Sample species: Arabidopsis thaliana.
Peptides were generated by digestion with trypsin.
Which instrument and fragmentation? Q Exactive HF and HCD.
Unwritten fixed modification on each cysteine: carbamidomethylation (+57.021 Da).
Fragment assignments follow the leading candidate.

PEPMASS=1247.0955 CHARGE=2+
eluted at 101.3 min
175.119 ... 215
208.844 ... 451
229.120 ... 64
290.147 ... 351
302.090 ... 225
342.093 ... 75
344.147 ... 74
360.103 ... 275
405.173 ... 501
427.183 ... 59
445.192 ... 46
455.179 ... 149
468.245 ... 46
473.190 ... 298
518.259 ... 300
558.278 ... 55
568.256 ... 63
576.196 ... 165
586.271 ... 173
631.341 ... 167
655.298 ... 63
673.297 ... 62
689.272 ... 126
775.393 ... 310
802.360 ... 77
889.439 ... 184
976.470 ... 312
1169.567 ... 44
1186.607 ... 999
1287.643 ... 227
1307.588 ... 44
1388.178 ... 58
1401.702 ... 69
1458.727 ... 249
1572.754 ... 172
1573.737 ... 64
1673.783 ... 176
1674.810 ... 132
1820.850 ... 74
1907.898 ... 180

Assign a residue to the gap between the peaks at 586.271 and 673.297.
The two peaks differ by 87.026; this matches serine (S), residue mass 87.032.

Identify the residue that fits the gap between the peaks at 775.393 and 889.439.
Taking the difference yields 114.046, in agreement with asparagine (N), residue mass 114.043.

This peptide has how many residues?
A total of 23 residues.

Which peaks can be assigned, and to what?
y1	175.12
int DL	229.12
y2	290.15
b3-H2O	342.09
int DDL	344.15
b3	360.10
y3	405.17
a4	445.19
b4-H2O	455.18
b4	473.19
y4	518.26
a5	558.28
b5-H2O	568.26
b5	586.27
y5	631.34
b6-H2O	655.30
b6	673.30
y7	775.39
b7-H2O	802.36
y8	889.44
y9	976.47
y11-NH3	1169.57
y11	1186.61
y12	1287.64
b12	1307.59
y13	1401.70
y14	1458.73
y15	1572.75
y16	1673.78
y17	1820.85
y18	1907.90

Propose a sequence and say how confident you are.
EDDLLSFTNGNTPLSNGSLIDDR
Estimated probability: 99%

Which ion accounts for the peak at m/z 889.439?
m/z 889.439 corresponds to y8, i.e. the last 8 residues (NGSLIDDR), charge 1+.